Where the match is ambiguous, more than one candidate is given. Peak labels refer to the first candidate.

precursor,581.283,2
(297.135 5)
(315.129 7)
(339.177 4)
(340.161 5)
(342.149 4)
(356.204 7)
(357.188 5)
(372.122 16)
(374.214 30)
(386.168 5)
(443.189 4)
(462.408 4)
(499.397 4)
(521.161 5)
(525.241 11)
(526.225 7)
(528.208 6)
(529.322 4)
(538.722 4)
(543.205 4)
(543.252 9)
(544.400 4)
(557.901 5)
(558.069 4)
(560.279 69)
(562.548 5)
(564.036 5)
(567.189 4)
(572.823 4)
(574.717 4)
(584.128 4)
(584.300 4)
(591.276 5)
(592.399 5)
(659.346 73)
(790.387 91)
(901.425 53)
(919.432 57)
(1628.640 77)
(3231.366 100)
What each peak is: 790.387 -> y7+, 659.346 -> y6+, 560.279 -> y5+, 919.432 -> y8+, 901.425 -> y8-H2O+, 374.214 -> y3+, 543.252 -> y5-NH3+, 315.129 -> internal GEQ, 356.204 -> y3-H2O+, 357.188 -> y3-NH3+, 386.168 -> internal GEQA
Call: IEEMVGEQAR, 99%
Elemental formula: C47H80N14O18S; Calculated monoisotopic mass: 1160.5496 Da; Intensity explained: 56%; Bond coverage: 5 of 9; From protein: Enolase (eno, Q181T5); Measured neutral mass: 1160.551 Da

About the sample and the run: The sample derives from Clostridioides difficile 630. Sample details: strain: 630; method: 15N metabolic labelling; ZIC-HILIC fractionation; nanoLC FT-ICR MS/MS. Peptides were generated by digestion with trypsin.